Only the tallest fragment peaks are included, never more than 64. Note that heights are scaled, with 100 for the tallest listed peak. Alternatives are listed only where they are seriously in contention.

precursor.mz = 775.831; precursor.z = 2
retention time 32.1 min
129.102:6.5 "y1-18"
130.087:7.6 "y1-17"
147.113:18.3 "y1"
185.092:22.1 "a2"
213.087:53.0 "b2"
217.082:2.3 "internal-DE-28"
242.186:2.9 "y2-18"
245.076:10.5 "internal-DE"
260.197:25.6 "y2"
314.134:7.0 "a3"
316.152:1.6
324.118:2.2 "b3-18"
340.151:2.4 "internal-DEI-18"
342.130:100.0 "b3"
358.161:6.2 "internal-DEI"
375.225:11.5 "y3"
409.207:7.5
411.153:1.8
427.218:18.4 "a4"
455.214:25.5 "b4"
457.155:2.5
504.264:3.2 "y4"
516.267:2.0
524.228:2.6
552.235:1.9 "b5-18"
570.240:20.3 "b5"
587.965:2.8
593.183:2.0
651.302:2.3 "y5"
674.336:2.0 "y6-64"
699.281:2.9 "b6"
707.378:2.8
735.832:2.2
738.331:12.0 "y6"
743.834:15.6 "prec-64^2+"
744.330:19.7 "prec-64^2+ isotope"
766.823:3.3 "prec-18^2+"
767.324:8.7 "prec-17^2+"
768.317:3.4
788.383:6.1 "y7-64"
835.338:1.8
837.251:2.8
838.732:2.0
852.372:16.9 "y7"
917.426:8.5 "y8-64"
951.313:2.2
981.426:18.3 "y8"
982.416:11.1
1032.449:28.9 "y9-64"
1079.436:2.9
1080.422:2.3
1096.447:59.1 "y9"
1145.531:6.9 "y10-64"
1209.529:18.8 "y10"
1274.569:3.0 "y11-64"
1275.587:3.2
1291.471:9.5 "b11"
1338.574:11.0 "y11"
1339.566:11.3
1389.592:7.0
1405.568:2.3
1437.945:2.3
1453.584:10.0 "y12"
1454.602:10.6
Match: PDEIDENSM[+15.9949]EDIK
Reliability: confident
Other candidates: nothing close
Modifications: oxidation on M9; Formula: C62H99N15O29S; Calculated mass: 1549.6454 Da; Intensity explained: 87%; Protein match: Chloride intracellular channel protein 4 (CLIC4, Q9Y696); Residues: 160-172; Measured neutral mass: 1549.647 Da; Order not shown by the fragments: none

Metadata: The sample was taken from Homo sapiens. Dissociation method: HCD.